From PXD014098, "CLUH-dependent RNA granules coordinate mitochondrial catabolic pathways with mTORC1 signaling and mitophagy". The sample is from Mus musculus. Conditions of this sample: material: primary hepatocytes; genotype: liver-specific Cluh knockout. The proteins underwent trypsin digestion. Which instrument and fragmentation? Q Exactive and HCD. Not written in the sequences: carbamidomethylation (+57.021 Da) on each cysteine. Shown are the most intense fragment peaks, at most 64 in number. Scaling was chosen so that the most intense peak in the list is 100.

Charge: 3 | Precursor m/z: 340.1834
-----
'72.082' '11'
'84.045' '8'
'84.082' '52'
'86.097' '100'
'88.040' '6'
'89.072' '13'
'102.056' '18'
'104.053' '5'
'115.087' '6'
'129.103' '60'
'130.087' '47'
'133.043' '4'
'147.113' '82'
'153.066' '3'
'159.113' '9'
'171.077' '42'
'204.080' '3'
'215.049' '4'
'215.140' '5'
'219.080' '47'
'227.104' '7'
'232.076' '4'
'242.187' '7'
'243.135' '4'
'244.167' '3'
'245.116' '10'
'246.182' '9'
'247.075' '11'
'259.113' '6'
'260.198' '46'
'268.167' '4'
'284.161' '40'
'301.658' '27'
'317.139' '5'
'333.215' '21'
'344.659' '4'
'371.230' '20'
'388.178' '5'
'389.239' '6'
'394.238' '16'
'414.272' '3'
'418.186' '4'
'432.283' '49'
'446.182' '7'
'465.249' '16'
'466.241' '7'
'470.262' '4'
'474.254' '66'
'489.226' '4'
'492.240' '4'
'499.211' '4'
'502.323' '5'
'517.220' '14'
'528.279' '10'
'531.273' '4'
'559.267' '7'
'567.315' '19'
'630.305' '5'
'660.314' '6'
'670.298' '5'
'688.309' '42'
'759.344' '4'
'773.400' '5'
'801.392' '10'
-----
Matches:
1. ACRELELK	0.99
Molecular formula: C42H75N13O14S; Error: +0.6 ppm; Explained intensity: 59%; Cleavages seen: 7 of 7; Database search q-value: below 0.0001; Protein: Succinate--CoA ligase [GDP-forming] subunit beta, mitochondrial (Suclg2, Q9Z2I8); Position in protein: 380-387; Taxon: Mus musculus; Observed mass: 1017.528 Da; Stretches of unproven order: none
Fragment annotation:
- y1, 147.113
- y2, 260.198
- y3, 389.239
- y4, 502.323
- y6++, 394.238
- y7++, 474.254
- b2, 232.076
- b3, 388.178
- b4, 517.220
- b4++, 259.113
- b5, 630.305
- b6, 759.344
- y1-H2O, 129.103
- y1-NH3, 130.087
- y2-H2O, 242.187
- y3-H2O, 371.230
- y7-H2O++, 465.249
- b4-H2O, 499.211
- a2, 204.080
- a4, 489.226
- int EL-CO, 215.140
- int EL, 243.135
- int CR, 317.139
- int CRE, 446.182
- int RELE, 528.279
- int CREL, 559.267
- immonium E-H2O, 84.045
- immonium K-NH3, 84.082
- immonium L/I, 86.097
- immonium E, 102.056
- immonium C(cam), 133.043